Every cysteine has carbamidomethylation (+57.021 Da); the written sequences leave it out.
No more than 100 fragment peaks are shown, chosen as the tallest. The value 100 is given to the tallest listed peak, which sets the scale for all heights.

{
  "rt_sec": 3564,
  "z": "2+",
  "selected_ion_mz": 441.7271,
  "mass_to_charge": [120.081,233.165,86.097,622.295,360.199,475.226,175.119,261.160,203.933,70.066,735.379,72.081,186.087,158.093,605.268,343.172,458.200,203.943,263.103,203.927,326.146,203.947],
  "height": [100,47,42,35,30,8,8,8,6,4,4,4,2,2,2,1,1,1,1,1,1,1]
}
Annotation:
175.12: y(1) +R
360.20: y(3) +GQ
475.23: y(4) +D
622.30: y(5) +F
735.38: y(6) +L
261.16: b(2) +FL
158.09: y(1)-NH3
343.17: y(3)-NH3
458.20: y(4)-NH3
605.27: y(5)-NH3
233.17: a(2)
186.09: int GQ
263.10: int FD
86.10: imm. L/I
120.08: imm. F
Leading candidate: FLFDGQR - 99%
Molecular formula: C41H59N11O11
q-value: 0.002
Precursor neutral mass: 881.440 Da

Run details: Cleavage enzyme: trypsin. Instrument of acquisition: Q Exactive.